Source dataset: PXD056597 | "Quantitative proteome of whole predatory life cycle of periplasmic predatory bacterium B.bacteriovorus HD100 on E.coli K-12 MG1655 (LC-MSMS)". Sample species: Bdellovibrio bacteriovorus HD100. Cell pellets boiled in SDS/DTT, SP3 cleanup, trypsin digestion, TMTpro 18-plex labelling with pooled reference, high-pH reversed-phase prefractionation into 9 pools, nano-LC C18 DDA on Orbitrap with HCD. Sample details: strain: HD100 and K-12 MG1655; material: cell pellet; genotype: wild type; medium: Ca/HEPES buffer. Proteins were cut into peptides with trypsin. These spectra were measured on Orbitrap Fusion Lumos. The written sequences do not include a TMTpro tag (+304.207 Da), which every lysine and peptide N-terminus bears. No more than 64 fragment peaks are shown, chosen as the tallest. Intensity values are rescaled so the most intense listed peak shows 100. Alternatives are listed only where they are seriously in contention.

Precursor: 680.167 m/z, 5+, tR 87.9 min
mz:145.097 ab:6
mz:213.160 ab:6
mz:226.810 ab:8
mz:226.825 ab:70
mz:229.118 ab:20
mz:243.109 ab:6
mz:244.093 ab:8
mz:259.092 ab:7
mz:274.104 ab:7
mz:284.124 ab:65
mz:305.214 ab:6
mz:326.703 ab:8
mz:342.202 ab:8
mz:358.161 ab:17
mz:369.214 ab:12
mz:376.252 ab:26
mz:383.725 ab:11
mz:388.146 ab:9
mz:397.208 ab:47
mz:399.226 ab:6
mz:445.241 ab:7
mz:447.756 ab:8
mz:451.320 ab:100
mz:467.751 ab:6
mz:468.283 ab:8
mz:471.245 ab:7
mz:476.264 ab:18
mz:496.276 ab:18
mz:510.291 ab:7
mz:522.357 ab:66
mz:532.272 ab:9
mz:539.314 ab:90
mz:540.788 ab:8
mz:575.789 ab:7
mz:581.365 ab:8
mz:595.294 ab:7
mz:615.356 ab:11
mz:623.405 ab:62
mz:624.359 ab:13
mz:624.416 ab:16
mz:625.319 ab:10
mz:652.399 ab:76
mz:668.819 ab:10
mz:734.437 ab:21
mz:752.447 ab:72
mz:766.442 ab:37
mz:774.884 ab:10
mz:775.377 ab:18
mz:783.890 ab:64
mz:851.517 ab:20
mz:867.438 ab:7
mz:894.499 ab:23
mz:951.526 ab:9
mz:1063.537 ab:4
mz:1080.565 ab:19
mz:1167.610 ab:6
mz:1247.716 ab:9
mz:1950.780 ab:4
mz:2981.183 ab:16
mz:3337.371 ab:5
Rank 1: AYINQGESGENVLVEEIPADLVETAK
Match confidence: confident
Modified residues: only the fixed ones
Calculated monoisotopic mass: 3395.7957 Da
Share of listed intensity explained: 71%
Backbone bonds with an ion: 13 of 25
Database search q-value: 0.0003
Protein match: Elongation factor G 2 (fusA2, Q6MP77)
Location: 186-211
Organism: Bdellovibrio bacteriovorus
Neutral mass: 3395.799 Da
What each peak is:
ion	m/z
int. VL	213.160
int. VE	229.118
int. NQ	243.109
int. EN	244.093
int. EE	259.092
int. GES	274.104
int. PAD	284.124
whole tag	305.214
int. LVE	342.202
int. VEE	358.161
b1	376.252
int. SGEN	388.146
int. IPAD	397.208
int. ADLV	399.226
y1	451.320
int. LVEE	471.245
int. PADLV	496.276
y2	522.357
b2	539.314
y9-18^2	615.356
y3	623.405
y9^2	624.359
int. PADLVE	625.319
b3	652.399
y4-18	734.437
y4	752.447
b4	766.442
y5	851.517
b5	894.499
b6	951.526
b7-17	1063.537
b7	1080.565
y9	1247.716